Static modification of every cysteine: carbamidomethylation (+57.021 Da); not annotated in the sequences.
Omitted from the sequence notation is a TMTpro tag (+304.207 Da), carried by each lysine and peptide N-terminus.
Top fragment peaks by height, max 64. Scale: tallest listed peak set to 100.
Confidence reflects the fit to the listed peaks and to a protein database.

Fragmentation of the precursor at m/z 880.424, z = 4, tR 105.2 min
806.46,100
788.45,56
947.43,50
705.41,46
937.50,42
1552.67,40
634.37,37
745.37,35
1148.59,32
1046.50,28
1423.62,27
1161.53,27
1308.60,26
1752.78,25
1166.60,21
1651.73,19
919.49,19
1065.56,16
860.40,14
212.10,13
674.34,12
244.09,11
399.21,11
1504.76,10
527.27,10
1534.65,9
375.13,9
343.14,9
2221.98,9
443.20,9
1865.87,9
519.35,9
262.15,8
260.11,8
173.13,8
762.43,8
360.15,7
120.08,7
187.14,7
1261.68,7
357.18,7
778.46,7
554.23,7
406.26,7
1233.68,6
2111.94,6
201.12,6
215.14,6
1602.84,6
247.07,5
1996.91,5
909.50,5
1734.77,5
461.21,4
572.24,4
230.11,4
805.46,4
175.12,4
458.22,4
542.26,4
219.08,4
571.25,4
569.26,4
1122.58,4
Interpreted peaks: {"175.12": "y1 +R", "262.15": "y2 +S", "399.21": "y3 +H", "527.27": "y4 +Q", "674.34": "y5 +F", "745.37": "y6 +A", "860.40": "y7 +D", "947.43": "y8 +S", "1046.50": "y9 +V", "1161.53": "y10 +D", "1308.60": "y11 +F", "1423.62": "y12 +D", "1552.67": "y13 +E", "1651.73": "y14 +V", "1752.78": "y15 +T", "1865.87": "y16 +L", "1996.91": "y17 +M", "2111.94": "y18 +D", "406.26": "b1 +T", "519.35": "b2 +L", "634.37": "b3 +D", "705.41": "b4 +A", "806.46": "b5 +T", "937.50": "b6 +M", "1065.56": "b7 +Q", "1166.60": "b8 +T", "1534.65": "y13-H2O", "1734.77": "y15-H2O", "2221.98": "y19-H2O", "788.45": "b5-H2O", "919.49": "b6-H2O", "1148.59": "b8-H2O", "1261.68": "b9-H2O", "1504.76": "b11-H2O", "778.46": "a5", "909.50": "a6", "173.13": "internal TV-CO", "187.14": "internal TL-CO", "201.12": "internal TV", "212.10": "internal QT-H2O", "215.14": "internal TL", "219.08": "internal DM-CO", "230.11": "internal QT", "244.09": "internal QD", "247.07": "internal DM", "260.11": "internal MQ", "357.18": "internal LQD", "375.13": "internal QDM", "458.22": "internal TLQD", "461.21": "internal DMLT", "120.08": "Imm-F"}
Peptide call: TLDATMQTLQDMLTVEDFDVSDAFQHSR, 0.99
Modifications: only the fixed ones | Calculated monoisotopic mass: 3517.6666 Da | Intensity explained: 92% | Bond coverage: 26 of 27 | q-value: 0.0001 | Source protein: SLIT-ROBO Rho GTPase activating protein 3 (Srgap3, A0A8I6GHT9) | Position in protein: 379-406 | Neutral mass: 3517.667 Da

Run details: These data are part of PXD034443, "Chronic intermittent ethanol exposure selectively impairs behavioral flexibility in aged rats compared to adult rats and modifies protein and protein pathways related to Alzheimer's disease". Species of origin: Rattus norvegicus. Sample conditions: material: hippocampus; time: aged (70 weeks old at start); tmt mix: ethanol gavage and water gavage rats; fraction: 3. Digested with trypsin. Acquisition instrument: Q Exactive HF.